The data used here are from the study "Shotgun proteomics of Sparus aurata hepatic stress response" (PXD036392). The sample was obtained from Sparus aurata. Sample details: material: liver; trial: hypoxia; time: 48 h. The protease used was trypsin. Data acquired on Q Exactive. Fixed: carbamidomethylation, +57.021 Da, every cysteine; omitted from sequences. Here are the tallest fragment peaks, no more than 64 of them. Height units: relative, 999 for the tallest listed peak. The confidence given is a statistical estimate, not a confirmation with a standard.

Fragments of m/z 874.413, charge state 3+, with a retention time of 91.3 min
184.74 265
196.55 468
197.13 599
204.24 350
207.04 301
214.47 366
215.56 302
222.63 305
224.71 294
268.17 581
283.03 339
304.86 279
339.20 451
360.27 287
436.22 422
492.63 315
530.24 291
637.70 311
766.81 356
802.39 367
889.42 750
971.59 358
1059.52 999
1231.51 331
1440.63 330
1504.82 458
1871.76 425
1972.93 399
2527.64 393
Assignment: PVAANLCIGPEGDMHGISPAECAVR
Estimated confidence: high
Other contenders: none found
Modified residues: only the fixed ones; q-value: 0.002; Protein: Betaine homocysteine methyltransferase 6 (BHMT6, A0A0A6YZ07); Location: 173-197; Neutral mass: 2620.217 Da
Identified fragments:
y10	1059.52
y8	889.42
b2	197.13
b3	268.17
b4	339.20
b5-NH3	436.22
y7	802.39